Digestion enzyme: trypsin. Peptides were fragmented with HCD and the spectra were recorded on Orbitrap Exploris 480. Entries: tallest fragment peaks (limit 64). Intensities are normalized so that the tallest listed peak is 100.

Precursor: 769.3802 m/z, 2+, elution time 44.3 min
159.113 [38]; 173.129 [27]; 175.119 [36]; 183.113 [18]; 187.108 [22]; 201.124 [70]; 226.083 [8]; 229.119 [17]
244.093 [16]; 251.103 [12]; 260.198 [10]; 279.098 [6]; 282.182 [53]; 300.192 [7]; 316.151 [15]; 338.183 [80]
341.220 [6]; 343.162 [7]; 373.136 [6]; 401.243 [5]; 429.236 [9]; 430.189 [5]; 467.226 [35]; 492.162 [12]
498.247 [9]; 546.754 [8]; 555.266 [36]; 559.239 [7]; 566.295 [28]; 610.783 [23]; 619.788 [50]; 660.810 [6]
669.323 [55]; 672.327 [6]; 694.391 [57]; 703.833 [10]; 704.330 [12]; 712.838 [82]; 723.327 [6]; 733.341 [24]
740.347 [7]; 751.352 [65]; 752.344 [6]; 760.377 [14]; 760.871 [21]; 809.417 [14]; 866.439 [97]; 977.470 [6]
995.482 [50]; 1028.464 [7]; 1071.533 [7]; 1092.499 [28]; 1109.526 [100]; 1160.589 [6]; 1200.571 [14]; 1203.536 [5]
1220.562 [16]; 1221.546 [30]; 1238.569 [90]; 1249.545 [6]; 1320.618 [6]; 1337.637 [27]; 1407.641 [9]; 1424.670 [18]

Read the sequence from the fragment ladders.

Precursor: m/z 769.3802; charge: 2+; neutral mass: 1536.746 Da.

The y ions, taken from the C-terminus, build up from water plus a proton (19.018):
y1 175.119: +156.101 = R
y2 338.183: +163.064 = Y
y3 467.226: +129.043 = E
y4 566.295: +99.069 = V
y5 694.391: +128.096 = K
y6 809.417: +115.026 = D
y7 866.439: +57.022 = G
y8 995.482: +129.043 = E
y9 1109.526: +114.044 = N
y10 1238.569: +129.043 = E
y11 1337.637: +99.068 = V
y12 1424.670: +87.033 = S
Final y -> MH+: 113.08 = L/I

b series, read from the N-terminus, starting from a proton (1.007):
b2 201.124: +200.117 = possibly L/I + S, or T + V
b3 300.192: +99.068 = V
b4 429.236: +129.044 = E
b6 672.327: +243.091 = possibly D + Q, or E + N, or G + W
b? 1071.533: +399.206 = a gap that this step does not resolve
b? 1200.571: +129.038 = E
Remainder from the last b ion to MH+ minus water: 319.17 = possibly R + Y

Calculated mass 1536.742 Da; matched peptide ISVENEGDKVEYR. The steps do not tell L from I, so the letters chosen there are not shown by the ladders.

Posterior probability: 99%
What each peak is:
175.119	y1+
338.183	y2+
467.226	y3+
566.295	y4+
694.391	y5+
809.417	y6+
866.439	y7+
995.482	y8+
498.247	y8++
1109.526	y9+
555.266	y9++
1238.569	y10+
619.788	y10++
1337.637	y11+
669.323	y11++
1424.670	y12+
712.838	y12++
201.124	b2+
300.192	b3+
429.236	b4+
672.327	b6+
1071.533	b10+
1200.571	b11+
977.470	y8-H2O+
1092.499	y9-NH3+
546.754	y9-NH3++
1220.562	y10-H2O+
1221.546	y10-NH3+
610.783	y10-H2O++
1320.618	y11-NH3+
660.810	y11-NH3++
1407.641	y12-NH3+
703.833	y12-H2O++
704.330	y12-NH3++
183.113	b2-H2O+
282.182	b3-H2O+
173.129	a2+
401.243	a4+
760.377	prec-H2O++
760.871	prec-NH3++
159.113	int SV-CO
187.108	int SV
226.083	int EN-H2O
229.119	int VE
244.093	int EN
316.151	int SVE
343.162	int VEN
373.136	int ENE